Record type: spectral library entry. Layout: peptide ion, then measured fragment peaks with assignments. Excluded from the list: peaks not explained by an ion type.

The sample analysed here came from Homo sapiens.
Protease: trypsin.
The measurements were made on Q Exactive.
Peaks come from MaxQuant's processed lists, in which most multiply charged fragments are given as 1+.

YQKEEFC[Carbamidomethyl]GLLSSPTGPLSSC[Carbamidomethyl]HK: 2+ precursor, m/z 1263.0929
#1 257.161 [29] [internal QK]
#2 266.161 [121] [y2-H2O]
#3 284.171 [194] [y2]
#4 292.129 [414] [b2]
#5 298.099 [33] [internal C[Carbamidomethyl]H]
#6 369.177 [38] [internal KEE-H2O]
#7 387.188 [40] [internal KEE]
#8 420.224 [59] [b3]
#9 444.203 [142] [y3]
#10 531.234 [267] [y4]
#11 534.255 [32] [internal KEEF]
#12 549.264 [380] [b4]
#13 618.265 [341] [y5]
#14 660.307 [30] [b5-H2O]
#15 678.315 [209] [b5]
#16 797.385 [54] [a6]
#17 825.376 [97] [b6]
#18 828.406 [268] [y7]
#19 885.428 [313] [y8]
#20 1042.439 [51] [b8]
#21 1065.509 [62] [y10-H2O]
#22 1083.524 [999] [y10]
#23 1155.514 [231] [b9]
#24 1170.559 [424] [y11]
#25 1257.592 [643] [y12]
#26 1268.597 [156] [b10]
#27 1352.679 [36] [y13-H2O]
#28 1355.631 [65] [b11]
#29 1370.664 [362] [y13]
#30 1442.676 [106] [b12]
#31 1483.760 [124] [y14]
#32 1540.774 [198] [y15]
#33 1700.814 [238] [y16]
#34 1847.877 [214] [y17]
#35 1976.925 [168] [y18]
Estimated probability: 0.99

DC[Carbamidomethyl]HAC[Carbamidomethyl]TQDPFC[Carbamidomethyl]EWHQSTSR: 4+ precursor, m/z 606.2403
#1 175.119 [409] [y1]
#2 245.128 [107] [y2-NH3]
#3 413.124 [194] [b3]
#4 450.228 [236] [y4]
#5 484.156 [167] [b4]
#6 578.288 [338] [y5]
#7 715.345 [254] [y6]
#8 901.426 [115] [y7]
#9 1190.487 [433] [y9]
#10 1337.567 [300] [y10]
#11 1434.620 [999] [y11]
Estimated probability: 0.99